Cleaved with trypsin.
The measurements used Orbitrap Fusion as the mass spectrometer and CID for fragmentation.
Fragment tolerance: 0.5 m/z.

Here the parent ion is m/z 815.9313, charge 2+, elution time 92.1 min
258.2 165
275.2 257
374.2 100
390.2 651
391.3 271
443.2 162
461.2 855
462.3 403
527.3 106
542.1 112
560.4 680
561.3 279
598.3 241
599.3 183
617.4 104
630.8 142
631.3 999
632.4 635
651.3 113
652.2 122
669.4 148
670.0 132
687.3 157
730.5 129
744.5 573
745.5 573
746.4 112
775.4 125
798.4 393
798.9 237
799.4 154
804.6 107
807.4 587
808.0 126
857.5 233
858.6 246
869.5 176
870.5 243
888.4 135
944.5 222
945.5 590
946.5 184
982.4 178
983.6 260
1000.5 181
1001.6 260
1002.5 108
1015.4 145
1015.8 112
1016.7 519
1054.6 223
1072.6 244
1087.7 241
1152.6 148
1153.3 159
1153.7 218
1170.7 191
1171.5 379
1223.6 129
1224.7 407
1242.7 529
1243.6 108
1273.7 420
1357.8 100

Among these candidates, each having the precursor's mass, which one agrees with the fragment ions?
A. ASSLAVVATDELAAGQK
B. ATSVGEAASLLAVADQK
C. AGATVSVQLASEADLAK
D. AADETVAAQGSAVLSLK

The peptide is ATSVGEAASLLAVADQK (B). How many b and y ions does each candidate match? 1 for A, 12 for B, 1 for C and 8 for D.

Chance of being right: 99%
Annotated peaks: 275.2 (y2), 390.2 (y3), 461.2 (y4), 560.4 (y5), 631.3 (y6), 744.5 (y7), 857.5 (y8), 944.5 (y9), 687.3 (b8), 1000.5 (b11), 1170.7 (b13), 258.2 (y2-NH3), 527.3 (b6-H2O), 598.3 (b7-H2O), 669.4 (b8-H2O), 869.5 (b10-H2O), 1152.6 (b13-H2O), 1223.6 (b14-H2O), 807.4 (prec-H2O++), 561.3 (y5 isotope)